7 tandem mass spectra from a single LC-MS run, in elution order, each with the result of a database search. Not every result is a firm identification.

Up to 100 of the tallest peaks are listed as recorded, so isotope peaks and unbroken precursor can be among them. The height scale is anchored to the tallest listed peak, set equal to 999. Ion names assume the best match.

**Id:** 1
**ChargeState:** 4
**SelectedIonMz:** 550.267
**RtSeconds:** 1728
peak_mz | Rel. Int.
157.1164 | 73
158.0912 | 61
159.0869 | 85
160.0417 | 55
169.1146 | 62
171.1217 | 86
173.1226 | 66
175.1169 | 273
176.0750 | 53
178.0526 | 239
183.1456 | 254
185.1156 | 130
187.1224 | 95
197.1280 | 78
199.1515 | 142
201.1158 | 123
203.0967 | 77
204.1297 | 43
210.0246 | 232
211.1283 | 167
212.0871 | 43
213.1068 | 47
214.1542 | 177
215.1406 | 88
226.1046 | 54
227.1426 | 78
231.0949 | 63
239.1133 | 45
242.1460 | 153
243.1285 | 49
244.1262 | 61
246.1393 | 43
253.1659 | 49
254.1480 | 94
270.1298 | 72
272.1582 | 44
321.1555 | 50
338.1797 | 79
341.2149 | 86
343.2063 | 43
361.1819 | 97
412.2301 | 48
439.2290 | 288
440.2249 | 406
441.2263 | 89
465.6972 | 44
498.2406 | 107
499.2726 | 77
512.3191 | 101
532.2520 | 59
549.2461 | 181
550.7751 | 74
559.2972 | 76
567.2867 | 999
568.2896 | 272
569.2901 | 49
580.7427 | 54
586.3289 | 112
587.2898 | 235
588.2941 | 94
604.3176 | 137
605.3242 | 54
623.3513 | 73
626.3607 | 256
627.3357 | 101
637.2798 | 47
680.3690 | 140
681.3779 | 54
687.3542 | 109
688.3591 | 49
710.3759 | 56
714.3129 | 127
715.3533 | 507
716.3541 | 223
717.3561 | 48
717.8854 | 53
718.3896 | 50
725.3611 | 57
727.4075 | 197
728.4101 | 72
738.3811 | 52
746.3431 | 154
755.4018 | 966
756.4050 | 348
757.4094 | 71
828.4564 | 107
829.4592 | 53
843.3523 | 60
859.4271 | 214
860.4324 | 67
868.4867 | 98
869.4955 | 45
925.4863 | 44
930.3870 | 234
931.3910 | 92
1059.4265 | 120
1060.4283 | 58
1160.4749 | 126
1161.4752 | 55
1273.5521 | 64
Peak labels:
m/z 175.1169: y1
m/z 361.1819: y3
m/z 498.2406: y4
m/z 714.3129: y6
m/z 843.3523: y7
m/z 930.3870: y8
m/z 465.6972: y8^2
m/z 1059.4265: y9
m/z 1160.4749: y10
m/z 580.7427: y10^2
m/z 1273.5521: y11
m/z 637.2798: y11^2
m/z 440.2249: b3
m/z 587.2898: b4
m/z 715.3533: b5
m/z 925.4863: b7
m/z 158.0912: y1-NH3
m/z 412.2301: a3
m/z 559.2972: a4
m/z 687.3542: a5
m/z 441.2263: b3 13C
m/z 588.2941: b4 13C
m/z 688.3591: a5 13C
m/z 716.3541: b5 13C
m/z 717.3561: b5 13C2
m/z 931.3910: y8 13C
m/z 1060.4283: y9 13C
m/z 1161.4752: y10 13C
What it could be:
1. [Carbamidomethyl]-RPEFQPLLTESESEHGER, probability 0.70
Neutral mass: 2197.039 Da

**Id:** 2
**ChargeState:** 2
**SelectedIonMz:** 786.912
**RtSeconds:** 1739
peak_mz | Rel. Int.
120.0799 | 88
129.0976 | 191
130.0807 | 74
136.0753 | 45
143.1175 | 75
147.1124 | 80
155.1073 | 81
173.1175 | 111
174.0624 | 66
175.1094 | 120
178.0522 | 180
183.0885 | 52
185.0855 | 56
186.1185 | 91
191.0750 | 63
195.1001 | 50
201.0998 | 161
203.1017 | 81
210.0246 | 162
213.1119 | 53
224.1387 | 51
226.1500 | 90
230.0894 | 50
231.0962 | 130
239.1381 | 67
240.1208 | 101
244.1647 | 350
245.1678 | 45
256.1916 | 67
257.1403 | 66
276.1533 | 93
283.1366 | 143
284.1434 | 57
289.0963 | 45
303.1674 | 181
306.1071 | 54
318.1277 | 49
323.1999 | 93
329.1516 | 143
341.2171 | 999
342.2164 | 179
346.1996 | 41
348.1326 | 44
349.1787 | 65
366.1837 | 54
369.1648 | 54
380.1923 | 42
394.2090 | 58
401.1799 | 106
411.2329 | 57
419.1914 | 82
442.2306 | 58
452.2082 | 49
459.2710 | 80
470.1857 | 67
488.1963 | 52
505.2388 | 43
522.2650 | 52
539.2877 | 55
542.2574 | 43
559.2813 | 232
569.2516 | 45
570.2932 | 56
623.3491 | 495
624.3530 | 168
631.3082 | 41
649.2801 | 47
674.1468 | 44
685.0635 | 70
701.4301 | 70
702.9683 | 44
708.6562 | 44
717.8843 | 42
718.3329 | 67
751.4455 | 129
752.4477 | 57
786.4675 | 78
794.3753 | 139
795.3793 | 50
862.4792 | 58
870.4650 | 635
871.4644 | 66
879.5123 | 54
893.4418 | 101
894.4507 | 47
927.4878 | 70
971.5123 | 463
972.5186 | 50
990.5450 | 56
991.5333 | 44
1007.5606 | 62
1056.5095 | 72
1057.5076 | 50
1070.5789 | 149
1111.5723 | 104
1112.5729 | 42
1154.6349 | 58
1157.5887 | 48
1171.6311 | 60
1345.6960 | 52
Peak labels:
m/z 147.1124: y1
m/z 244.1647: y2
m/z 341.2171: y3
m/z 623.3491: y6
m/z 751.4455: y7
m/z 1007.5606: y9
m/z 1154.6349: y10
m/z 419.1914: b3
m/z 862.4792: y8-NH3
m/z 401.1799: b3-H2O
m/z 380.1923: internal-PGQP
m/z 411.2329: internal-QKPG
m/z 120.0799: immonium F
m/z 245.1678: y2 13C
m/z 624.3530: y6 13C
m/z 752.4477: y7 13C
What it could be:
1. LSW[Dioxidation]FQQKPGQPPK, probability 0.85
Calculated mass: 1571.8096 Da
Matched intensity: 28%
Cleavages seen: 7 of 12
Neutral mass: 1571.809 Da

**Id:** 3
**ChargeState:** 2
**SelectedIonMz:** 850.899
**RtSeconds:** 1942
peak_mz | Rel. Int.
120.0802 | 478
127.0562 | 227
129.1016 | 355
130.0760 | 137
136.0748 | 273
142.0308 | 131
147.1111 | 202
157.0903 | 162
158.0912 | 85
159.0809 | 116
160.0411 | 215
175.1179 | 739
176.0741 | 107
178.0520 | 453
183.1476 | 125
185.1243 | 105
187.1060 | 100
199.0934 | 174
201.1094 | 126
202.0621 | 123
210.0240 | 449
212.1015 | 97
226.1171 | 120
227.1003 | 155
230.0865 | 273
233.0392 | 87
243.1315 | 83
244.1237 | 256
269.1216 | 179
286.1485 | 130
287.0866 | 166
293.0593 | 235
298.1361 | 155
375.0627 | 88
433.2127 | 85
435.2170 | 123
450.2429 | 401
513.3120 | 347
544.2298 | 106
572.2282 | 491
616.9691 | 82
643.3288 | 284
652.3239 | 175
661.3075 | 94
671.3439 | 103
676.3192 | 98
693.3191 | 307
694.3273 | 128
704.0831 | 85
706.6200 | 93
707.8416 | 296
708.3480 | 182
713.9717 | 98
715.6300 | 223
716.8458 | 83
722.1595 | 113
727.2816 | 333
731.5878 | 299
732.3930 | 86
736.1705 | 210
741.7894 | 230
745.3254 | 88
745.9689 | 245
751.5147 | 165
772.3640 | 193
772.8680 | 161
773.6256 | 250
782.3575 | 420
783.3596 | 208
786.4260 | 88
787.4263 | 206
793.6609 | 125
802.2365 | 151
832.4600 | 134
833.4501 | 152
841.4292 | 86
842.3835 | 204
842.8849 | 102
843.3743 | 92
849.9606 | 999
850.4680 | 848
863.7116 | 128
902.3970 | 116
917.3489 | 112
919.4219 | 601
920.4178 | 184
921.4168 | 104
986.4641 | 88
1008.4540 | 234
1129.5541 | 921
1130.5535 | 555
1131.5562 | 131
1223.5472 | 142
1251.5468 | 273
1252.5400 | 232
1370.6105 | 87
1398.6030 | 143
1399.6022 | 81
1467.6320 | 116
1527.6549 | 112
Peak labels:
m/z 175.1179: y1
m/z 450.2429: y3
m/z 693.3191: y5
m/z 919.4219: y7
m/z 1129.5541: y9
m/z 643.3288: y10^2
m/z 707.8416: y11^2
m/z 772.3640: y12^2
m/z 287.0866: b2
m/z 572.2282: b4
m/z 782.3575: b6
m/z 1008.4540: b8
m/z 1251.5468: b10
m/z 1398.6030: b11
m/z 158.0912: y1-NH3
m/z 286.1485: y2-NH3
m/z 433.2127: y3-NH3
m/z 902.3970: y7-NH3
m/z 544.2298: a4
m/z 1223.5472: a10
m/z 1370.6105: a11
m/z 842.3835: precursor-NH3^2
m/z 120.0802: immonium F
m/z 694.3273: y5 13C
m/z 708.3480: y11^2 13C
m/z 772.8680: y12^2 13C
m/z 783.3596: b6 13C
m/z 842.8849: precursor-NH3^2 13C
m/z 920.4178: y7 13C
m/z 921.4168: y7 13C2
m/z 1130.5535: y9 13C
m/z 1131.5562: y9 13C2
m/z 1252.5400: b10 13C
m/z 1399.6022: b11 13C
What it could be:
1. [Formyl]-EEERPLPENEFQR, probability 0.85
Calculated mass: 1699.7802 Da
Matched intensity: 42%
Cleavages seen: 9 of 12
Neutral mass: 1699.783 Da

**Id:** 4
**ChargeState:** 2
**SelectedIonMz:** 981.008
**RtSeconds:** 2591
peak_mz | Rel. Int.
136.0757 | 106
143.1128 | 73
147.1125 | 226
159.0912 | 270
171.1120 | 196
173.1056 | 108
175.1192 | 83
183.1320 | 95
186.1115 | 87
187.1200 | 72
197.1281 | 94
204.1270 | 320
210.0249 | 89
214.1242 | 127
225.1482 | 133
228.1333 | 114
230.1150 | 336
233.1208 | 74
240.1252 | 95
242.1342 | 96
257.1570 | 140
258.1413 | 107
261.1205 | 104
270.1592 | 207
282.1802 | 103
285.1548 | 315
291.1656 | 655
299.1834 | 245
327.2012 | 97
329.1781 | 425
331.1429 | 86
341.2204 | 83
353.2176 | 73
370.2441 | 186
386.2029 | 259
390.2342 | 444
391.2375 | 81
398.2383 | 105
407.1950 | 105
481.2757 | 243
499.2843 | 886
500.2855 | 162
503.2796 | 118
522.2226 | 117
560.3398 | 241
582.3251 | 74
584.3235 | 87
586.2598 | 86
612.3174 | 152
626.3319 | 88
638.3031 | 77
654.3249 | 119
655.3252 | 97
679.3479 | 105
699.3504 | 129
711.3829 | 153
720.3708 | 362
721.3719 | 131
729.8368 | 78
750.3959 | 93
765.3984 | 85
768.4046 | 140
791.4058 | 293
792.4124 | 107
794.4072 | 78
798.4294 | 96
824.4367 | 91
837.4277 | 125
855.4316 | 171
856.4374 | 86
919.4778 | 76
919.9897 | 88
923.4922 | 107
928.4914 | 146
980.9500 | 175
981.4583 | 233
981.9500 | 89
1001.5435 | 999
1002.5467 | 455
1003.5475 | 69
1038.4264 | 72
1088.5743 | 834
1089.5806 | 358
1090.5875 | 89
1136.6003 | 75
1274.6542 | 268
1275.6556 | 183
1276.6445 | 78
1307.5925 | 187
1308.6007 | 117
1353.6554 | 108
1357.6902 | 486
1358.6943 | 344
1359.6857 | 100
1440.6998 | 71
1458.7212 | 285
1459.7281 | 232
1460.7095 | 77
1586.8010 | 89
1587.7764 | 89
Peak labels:
m/z 147.1125: y1
m/z 291.1656: y3
m/z 390.2342: y4
m/z 560.3398: y6
m/z 720.3708: y7
m/z 791.4058: y8
m/z 1001.5435: y10
m/z 1088.5743: y11
m/z 1274.6542: y12
m/z 171.1120: b2
m/z 327.2012: b4
m/z 398.2383: b5
m/z 1357.6902: y13-H2O
m/z 679.3479: y13-H2O^2
m/z 370.2441: a5
m/z 228.1333: internal-VGA
m/z 282.1802: internal-PLA
m/z 285.1548: internal-GVGA
m/z 331.1429: internal-C[Carbamidomethyl]GI
m/z 612.3174: internal-PLAC[Carbamidomethyl]GI
m/z 159.0912: immonium W
m/z 391.2375: y4 13C
m/z 721.3719: y7 13C
m/z 792.4124: y8 13C
m/z 1002.5467: y10 13C
m/z 1003.5475: y10 13C2
m/z 1089.5806: y11 13C
m/z 1090.5875: y11 13C2
m/z 1275.6556: y12 13C
m/z 1358.6943: y13-H2O 13C
What it could be:
1. IGVGAM[Carbamidomethyl]TWSPLAC[Carbamidomethyl]GIVSGK, probability 0.55
2. [Carbamidomethyl]-IGVGAMTWSPLAC[Carbamidomethyl]GIVSGK, probability 0.15
Neutral mass: 1960.001 Da

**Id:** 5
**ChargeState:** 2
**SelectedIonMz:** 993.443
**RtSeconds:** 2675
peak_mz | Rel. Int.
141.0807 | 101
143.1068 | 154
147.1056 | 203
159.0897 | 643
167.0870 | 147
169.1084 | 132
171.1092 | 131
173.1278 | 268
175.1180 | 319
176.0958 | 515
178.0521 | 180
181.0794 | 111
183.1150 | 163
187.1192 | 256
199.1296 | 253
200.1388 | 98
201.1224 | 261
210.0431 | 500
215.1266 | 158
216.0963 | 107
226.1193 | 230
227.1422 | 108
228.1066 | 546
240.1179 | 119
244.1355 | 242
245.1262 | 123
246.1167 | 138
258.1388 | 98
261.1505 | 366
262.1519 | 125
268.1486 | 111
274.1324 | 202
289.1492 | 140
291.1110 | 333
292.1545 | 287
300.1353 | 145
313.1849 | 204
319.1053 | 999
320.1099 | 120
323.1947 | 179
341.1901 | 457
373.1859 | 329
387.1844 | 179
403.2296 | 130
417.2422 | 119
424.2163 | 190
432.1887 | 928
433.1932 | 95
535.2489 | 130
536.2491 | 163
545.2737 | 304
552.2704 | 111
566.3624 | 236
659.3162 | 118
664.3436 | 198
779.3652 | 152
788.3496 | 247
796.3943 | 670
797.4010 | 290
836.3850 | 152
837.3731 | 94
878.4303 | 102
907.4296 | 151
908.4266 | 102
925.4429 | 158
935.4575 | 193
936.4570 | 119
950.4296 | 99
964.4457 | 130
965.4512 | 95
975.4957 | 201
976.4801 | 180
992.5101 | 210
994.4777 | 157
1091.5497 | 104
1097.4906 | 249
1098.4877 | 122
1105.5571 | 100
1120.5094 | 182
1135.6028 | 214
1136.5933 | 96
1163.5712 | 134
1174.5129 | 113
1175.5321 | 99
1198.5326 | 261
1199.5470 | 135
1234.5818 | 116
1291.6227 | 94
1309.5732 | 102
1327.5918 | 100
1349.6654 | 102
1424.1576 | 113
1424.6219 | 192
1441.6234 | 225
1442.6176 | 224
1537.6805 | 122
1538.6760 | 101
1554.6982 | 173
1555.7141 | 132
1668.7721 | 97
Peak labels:
m/z 261.1505: y2
m/z 424.2163: y3
m/z 552.2704: y4
m/z 796.3943: y6
m/z 925.4429: y7
m/z 1097.4906: y9
m/z 1198.5326: y10
m/z 1327.5918: y11
m/z 1441.6234: y12
m/z 1554.6982: y13
m/z 319.1053: b2
m/z 432.1887: b3
m/z 545.2737: b4
m/z 659.3162: b5
m/z 788.3496: b6
m/z 535.2489: y4-NH3
m/z 779.3652: y6-NH3
m/z 907.4296: y7-H2O
m/z 1309.5732: y11-H2O
m/z 1537.6805: y13-NH3
m/z 291.1110: a2
m/z 373.1859: internal-PFQ
m/z 536.2491: internal-PFQY
m/z 664.3436: internal-PFQYK
m/z 262.1519: y2 13C
m/z 320.1099: b2 13C
m/z 433.1932: b3 13C
m/z 797.4010: y6 13C
m/z 908.4266: y7-H2O 13C
m/z 1098.4877: y9 13C
m/z 1442.6176: y12 13C
m/z 1538.6760: y13-NH3 13C
m/z 1555.7141: y13 13C
What it could be:
1. [Carbamidomethyl]-TC[Carbamidomethyl]LLNETGDEPFQYKN, probability 0.90
Calculated mass: 1984.8837 Da
Matched intensity: 40%
Cleavages seen: 11 of 15
Neutral mass: 1984.871 Da

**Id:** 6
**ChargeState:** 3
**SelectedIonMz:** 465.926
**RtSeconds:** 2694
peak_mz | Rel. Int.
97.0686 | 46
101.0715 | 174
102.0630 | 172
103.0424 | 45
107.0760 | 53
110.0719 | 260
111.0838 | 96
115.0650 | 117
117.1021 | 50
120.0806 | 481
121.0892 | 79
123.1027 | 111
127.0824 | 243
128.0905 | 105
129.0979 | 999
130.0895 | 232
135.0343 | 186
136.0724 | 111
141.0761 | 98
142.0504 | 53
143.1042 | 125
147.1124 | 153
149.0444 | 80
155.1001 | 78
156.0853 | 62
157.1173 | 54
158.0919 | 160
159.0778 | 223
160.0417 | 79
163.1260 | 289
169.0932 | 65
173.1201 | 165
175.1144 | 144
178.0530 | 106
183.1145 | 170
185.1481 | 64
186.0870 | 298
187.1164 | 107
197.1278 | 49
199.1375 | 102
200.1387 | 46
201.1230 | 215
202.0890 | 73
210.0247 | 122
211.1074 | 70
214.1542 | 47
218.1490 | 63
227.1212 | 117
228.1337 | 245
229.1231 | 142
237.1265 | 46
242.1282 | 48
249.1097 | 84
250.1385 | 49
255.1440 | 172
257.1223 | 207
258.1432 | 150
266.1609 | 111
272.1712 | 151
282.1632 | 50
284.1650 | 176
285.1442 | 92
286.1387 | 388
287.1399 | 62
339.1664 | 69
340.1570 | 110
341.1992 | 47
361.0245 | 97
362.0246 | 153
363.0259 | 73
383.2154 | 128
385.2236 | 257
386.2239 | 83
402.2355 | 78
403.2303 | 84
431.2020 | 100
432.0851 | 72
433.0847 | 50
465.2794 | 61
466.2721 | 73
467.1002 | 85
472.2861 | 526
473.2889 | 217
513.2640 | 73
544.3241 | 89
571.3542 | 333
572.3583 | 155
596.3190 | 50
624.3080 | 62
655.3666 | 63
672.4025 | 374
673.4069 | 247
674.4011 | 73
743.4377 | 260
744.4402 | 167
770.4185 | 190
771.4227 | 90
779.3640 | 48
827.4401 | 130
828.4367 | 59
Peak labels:
m/z 147.1124: y1
m/z 544.3241: y4
m/z 770.4185: y6
m/z 286.1387: b2
m/z 513.2640: b4
m/z 266.1609: y2-H2O
m/z 258.1432: a2
m/z 101.0715: immonium Q
m/z 110.0719: immonium H
m/z 120.0806: immonium F
m/z 287.1399: b2 13C
m/z 771.4227: y6 13C
What it could be:
1. [Carbamidomethyl]-VEVQLPELFHK, probability 0.25
2. VE[Carbamidomethyl]VQLPELFHK, probability 0.15
Neutral mass: 1394.756 Da

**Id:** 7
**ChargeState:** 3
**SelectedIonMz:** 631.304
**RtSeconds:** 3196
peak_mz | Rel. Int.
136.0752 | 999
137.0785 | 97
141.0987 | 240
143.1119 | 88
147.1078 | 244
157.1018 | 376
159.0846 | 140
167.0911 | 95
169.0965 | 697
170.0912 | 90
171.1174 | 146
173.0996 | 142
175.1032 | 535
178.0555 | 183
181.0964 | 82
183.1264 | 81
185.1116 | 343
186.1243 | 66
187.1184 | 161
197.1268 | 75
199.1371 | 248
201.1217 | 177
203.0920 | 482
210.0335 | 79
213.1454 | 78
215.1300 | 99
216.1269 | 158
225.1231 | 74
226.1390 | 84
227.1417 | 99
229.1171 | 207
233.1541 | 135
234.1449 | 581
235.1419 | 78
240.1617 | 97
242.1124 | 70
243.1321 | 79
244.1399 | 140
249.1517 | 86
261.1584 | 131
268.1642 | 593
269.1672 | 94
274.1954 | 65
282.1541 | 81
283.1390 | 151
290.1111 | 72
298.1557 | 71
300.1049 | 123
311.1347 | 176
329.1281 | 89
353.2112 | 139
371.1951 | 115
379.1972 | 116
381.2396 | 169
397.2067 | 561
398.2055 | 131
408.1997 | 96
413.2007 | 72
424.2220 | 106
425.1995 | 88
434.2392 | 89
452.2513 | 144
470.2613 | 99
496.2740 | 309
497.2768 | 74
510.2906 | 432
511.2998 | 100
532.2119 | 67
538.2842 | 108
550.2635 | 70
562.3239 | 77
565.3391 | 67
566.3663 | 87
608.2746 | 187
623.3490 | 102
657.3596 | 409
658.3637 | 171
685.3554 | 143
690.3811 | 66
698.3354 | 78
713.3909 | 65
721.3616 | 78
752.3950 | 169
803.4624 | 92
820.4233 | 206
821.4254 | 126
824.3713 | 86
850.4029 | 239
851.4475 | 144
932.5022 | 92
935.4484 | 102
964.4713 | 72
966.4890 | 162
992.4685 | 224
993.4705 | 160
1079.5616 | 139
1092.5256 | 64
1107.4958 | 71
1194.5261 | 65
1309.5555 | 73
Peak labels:
m/z 425.1995: y3
m/z 538.2842: y4
m/z 685.3554: y5
m/z 935.4484: y7
m/z 992.4685: y8
m/z 1107.4958: y9
m/z 1194.5261: y10
m/z 1309.5555: y11
m/z 371.1951: b4
m/z 470.2613: b5
m/z 452.2513: b5-H2O
m/z 565.3391: b6-H2O
m/z 136.0752: immonium Y
m/z 137.0785: immonium Y 13C
m/z 993.4705: y8 13C
What it could be:
1. TTPAVLDSDGSYFLYN[Deamidated]K, probability 0.80
Neutral mass: 1890.890 Da

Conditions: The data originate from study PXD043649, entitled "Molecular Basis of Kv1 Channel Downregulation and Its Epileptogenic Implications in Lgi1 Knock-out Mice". Sampled organism(s): Mus musculus. Brain homogenate, CHAPS-solubilised, anti-Kv1.2 immunoprecipitation; proteins stacked in gel, reduced, alkylated, trypsin/LysC digested; nanoLC (Ultimate 3000) on Q Exactive. Recorded for this sample: extract: anti-Kv1.2 immunoprecipitate (CHAPS-solubilised). The peptides come from proteins digested with trypsin. Run on Q Exactive.